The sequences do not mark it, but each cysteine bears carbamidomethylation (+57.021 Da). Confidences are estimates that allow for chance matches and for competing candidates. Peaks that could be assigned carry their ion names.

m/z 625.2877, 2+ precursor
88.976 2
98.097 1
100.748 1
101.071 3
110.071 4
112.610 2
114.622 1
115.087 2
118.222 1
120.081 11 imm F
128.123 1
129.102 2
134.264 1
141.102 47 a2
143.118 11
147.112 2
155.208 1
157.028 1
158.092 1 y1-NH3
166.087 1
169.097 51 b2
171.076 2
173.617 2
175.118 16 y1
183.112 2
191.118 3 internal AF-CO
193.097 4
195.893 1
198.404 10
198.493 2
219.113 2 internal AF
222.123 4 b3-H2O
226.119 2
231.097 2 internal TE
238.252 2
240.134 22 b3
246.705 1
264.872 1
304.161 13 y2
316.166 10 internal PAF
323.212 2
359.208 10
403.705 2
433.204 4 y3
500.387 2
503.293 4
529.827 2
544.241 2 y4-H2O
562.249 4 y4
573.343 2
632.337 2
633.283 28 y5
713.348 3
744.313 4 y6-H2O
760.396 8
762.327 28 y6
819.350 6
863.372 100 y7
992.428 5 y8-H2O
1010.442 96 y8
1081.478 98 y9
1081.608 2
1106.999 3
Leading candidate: APAFTEAEEER (confidence 99%)
Elemental formula: C53H80N14O21
Error: -1.1 ppm
Cleavages seen: 9 of 10
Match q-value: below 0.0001
Protein match: Putative p30 dbc protein (G4VSY1)
Position in protein: 308-318
Protein's organism: Schistosoma mansoni
Observed mass: 1248.561 Da

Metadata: The sample was prepared from Schistosoma mansoni. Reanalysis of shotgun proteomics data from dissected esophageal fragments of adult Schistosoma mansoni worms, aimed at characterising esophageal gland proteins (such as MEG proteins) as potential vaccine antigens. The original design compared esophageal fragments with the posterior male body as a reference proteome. Experimental condition: material: esophageal fragment of adult worm; time: adult, 45 days after mouse infection. Digestion enzyme: trypsin. The instrument was Q Exactive HF.